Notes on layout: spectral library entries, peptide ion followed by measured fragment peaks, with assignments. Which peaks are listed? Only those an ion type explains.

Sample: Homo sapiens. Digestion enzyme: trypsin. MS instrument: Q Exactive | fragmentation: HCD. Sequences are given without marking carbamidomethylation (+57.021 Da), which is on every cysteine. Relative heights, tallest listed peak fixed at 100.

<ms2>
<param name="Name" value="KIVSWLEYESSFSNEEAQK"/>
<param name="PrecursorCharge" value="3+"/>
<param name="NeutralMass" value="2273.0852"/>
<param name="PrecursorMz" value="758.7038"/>
<peak_list>
  <peak mz="159.091" intensity="79" assignment="imm. W"/>
  <peak mz="258.145" intensity="32" assignment="y2-17"/>
  <peak mz="346.207" intensity="38" assignment="y3"/>
  <peak mz="475.251" intensity="26" assignment="y4"/>
  <peak mz="604.295" intensity="24" assignment="y5"/>
  <peak mz="718.330" intensity="33" assignment="y6"/>
  <peak mz="727.445" intensity="27" assignment="b6"/>
  <peak mz="788.341" intensity="21" assignment="y7-17"/>
  <peak mz="805.366" intensity="100" assignment="y7"/>
  <peak mz="856.490" intensity="72" assignment="b7"/>
  <peak mz="952.436" intensity="52" assignment="y8"/>
  <peak mz="1039.471" intensity="27" assignment="y9"/>
  <peak mz="1126.503" intensity="37" assignment="y10"/>
  <peak mz="1304.639" intensity="22" assignment="b11-18"/>
</peak_list>
</ms2>
Certainty: confident

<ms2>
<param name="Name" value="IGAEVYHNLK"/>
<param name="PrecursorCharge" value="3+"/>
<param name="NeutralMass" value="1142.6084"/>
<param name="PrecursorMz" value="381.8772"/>
<peak_list>
  <peak mz="84.045" intensity="5" assignment="imm. E-18"/>
  <peak mz="84.081" intensity="11" assignment="imm. K-17"/>
  <peak mz="86.097" intensity="100" assignment="imm. L/I"/>
  <peak mz="87.056" intensity="2" assignment="imm. N"/>
  <peak mz="101.071" intensity="20" assignment="GA-28 internal"/>
  <peak mz="102.055" intensity="15" assignment="imm. E"/>
  <peak mz="110.072" intensity="11" assignment="imm. H"/>
  <peak mz="129.066" intensity="21" assignment="GA internal"/>
  <peak mz="129.102" intensity="11" assignment="y1-18"/>
  <peak mz="130.086" intensity="7" assignment="y1-17"/>
  <peak mz="136.076" intensity="7" assignment="imm. Y"/>
  <peak mz="143.118" intensity="3" assignment="a2"/>
  <peak mz="147.113" intensity="12" assignment="y1"/>
  <peak mz="171.112" intensity="3" assignment="b2"/>
  <peak mz="173.092" intensity="6" assignment="AE-28 internal"/>
  <peak mz="200.139" intensity="3" assignment="NL-28 internal"/>
  <peak mz="201.087" intensity="4" assignment="AE internal"/>
  <peak mz="228.135" intensity="2" assignment="NL internal"/>
  <peak mz="252.109" intensity="4" assignment="HN internal"/>
  <peak mz="258.108" intensity="10" assignment="GAE internal"/>
  <peak mz="260.197" intensity="2" assignment="y2"/>
  <peak mz="301.128" intensity="6" assignment="YH internal"/>
  <peak mz="337.685" intensity="1" assignment="y5^2"/>
  <peak mz="357.177" intensity="1" assignment="GAEV internal"/>
  <peak mz="357.214" intensity="1" assignment="y3-17"/>
  <peak mz="365.194" intensity="2" assignment="HNL internal"/>
  <peak mz="374.240" intensity="8" assignment="y3"/>
  <peak mz="387.218" intensity="1" assignment="y6^2"/>
  <peak mz="400.201" intensity="2" assignment="VYH internal"/>
  <peak mz="415.171" intensity="3" assignment="YHN internal"/>
  <peak mz="442.734" intensity="3" assignment="y7-18^2"/>
  <peak mz="511.299" intensity="5" assignment="y4"/>
  <peak mz="514.241" intensity="2" assignment="VYHN internal"/>
  <peak mz="528.255" intensity="3" assignment="YHNL internal"/>
  <peak mz="674.361" intensity="8" assignment="y5"/>
  <peak mz="773.431" intensity="4" assignment="y6"/>
  <peak mz="902.469" intensity="2" assignment="y7"/>
</peak_list>
</ms2>
Certainty: confident

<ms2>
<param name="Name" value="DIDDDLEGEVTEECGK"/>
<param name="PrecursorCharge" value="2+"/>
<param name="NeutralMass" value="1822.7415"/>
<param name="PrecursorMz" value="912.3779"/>
<peak_list>
  <peak mz="129.102" intensity="11" assignment="y1-18"/>
  <peak mz="130.086" intensity="2" assignment="y1-17"/>
  <peak mz="147.113" intensity="4" assignment="y1"/>
  <peak mz="187.071" intensity="4" assignment="EG internal"/>
  <peak mz="201.123" intensity="100" assignment="a2"/>
  <peak mz="203.067" intensity="3" assignment="DD-28 internal"/>
  <peak mz="204.134" intensity="12" assignment="y2"/>
  <peak mz="229.118" intensity="37" assignment="b2"/>
  <peak mz="231.061" intensity="10" assignment="DD internal"/>
  <peak mz="231.096" intensity="2" assignment="TE internal"/>
  <peak mz="243.134" intensity="5" assignment="LE internal"/>
  <peak mz="286.139" intensity="2" assignment="GEV internal"/>
  <peak mz="316.115" intensity="2" assignment="EGE internal"/>
  <peak mz="326.134" intensity="3" assignment="b3-18"/>
  <peak mz="344.145" intensity="19" assignment="b3"/>
  <peak mz="346.088" intensity="37" assignment="DDD internal"/>
  <peak mz="346.155" intensity="3" assignment="y3-18"/>
  <peak mz="358.163" intensity="4" assignment="DLE internal"/>
  <peak mz="360.141" intensity="5" assignment="TEE internal"/>
  <peak mz="364.165" intensity="41" assignment="y3"/>
  <peak mz="431.178" intensity="4" assignment="a4"/>
  <peak mz="459.169" intensity="16" assignment="b4"/>
  <peak mz="473.187" intensity="4" assignment="DDLE internal"/>
  <peak mz="475.196" intensity="10" assignment="y4-18"/>
  <peak mz="493.207" intensity="23" assignment="y4"/>
  <peak mz="556.186" intensity="6" assignment="b5-18"/>
  <peak mz="574.198" intensity="16" assignment="b5"/>
  <peak mz="604.242" intensity="5" assignment="y5-18"/>
  <peak mz="622.251" intensity="15" assignment="y5"/>
  <peak mz="687.286" intensity="2" assignment="b6"/>
  <peak mz="723.297" intensity="33" assignment="y6"/>
  <peak mz="822.366" intensity="20" assignment="y7"/>
  <peak mz="1008.429" intensity="41" assignment="y9"/>
  <peak mz="1119.454" intensity="7" assignment="y10-18"/>
  <peak mz="1137.471" intensity="21" assignment="y10"/>
  <peak mz="1250.550" intensity="8" assignment="y11"/>
  <peak mz="1365.596" intensity="4" assignment="y12"/>
  <peak mz="1595.643" intensity="4" assignment="y14"/>
</peak_list>
</ms2>
Certainty: confident

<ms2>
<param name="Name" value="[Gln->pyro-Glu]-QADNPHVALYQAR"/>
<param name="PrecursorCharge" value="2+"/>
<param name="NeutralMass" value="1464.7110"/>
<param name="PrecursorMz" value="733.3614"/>
<peak_list>
  <peak mz="101.071" intensity="17" assignment="imm. Q"/>
  <peak mz="110.072" intensity="26" assignment="imm. H"/>
  <peak mz="136.076" intensity="31" assignment="imm. Y"/>
  <peak mz="158.092" intensity="8" assignment="y1-17"/>
  <peak mz="175.119" intensity="41" assignment="y1"/>
  <peak mz="207.124" intensity="24" assignment="PH-28 internal"/>
  <peak mz="230.077" intensity="10" assignment="DN internal"/>
  <peak mz="235.119" intensity="48" assignment="PH internal"/>
  <peak mz="237.135" intensity="7" assignment="HV internal"/>
  <peak mz="334.187" intensity="7" assignment="PHV internal"/>
  <peak mz="384.150" intensity="11" assignment="a4"/>
  <peak mz="412.145" intensity="24" assignment="b4"/>
  <peak mz="479.268" intensity="19" assignment="y8^2"/>
  <peak mz="527.793" intensity="19" assignment="y9^2"/>
  <peak mz="537.280" intensity="19" assignment="y4"/>
  <peak mz="618.261" intensity="28" assignment="a6"/>
  <peak mz="629.231" intensity="15" assignment="b6-17"/>
  <peak mz="646.256" intensity="41" assignment="b6"/>
  <peak mz="650.362" intensity="19" assignment="y5"/>
  <peak mz="721.399" intensity="100" assignment="y6"/>
  <peak mz="724.849" intensity="9" assignment="p-17^2"/>
  <peak mz="725.351" intensity="9" assignment="p-17^2 13C"/>
  <peak mz="745.327" intensity="16" assignment="b7"/>
  <peak mz="816.364" intensity="8" assignment="b8"/>
  <peak mz="820.467" intensity="76" assignment="y7"/>
  <peak mz="929.447" intensity="7" assignment="b9"/>
  <peak mz="957.527" intensity="27" assignment="y8"/>
  <peak mz="1054.583" intensity="17" assignment="y9"/>
</peak_list>
</ms2>
Certainty: confident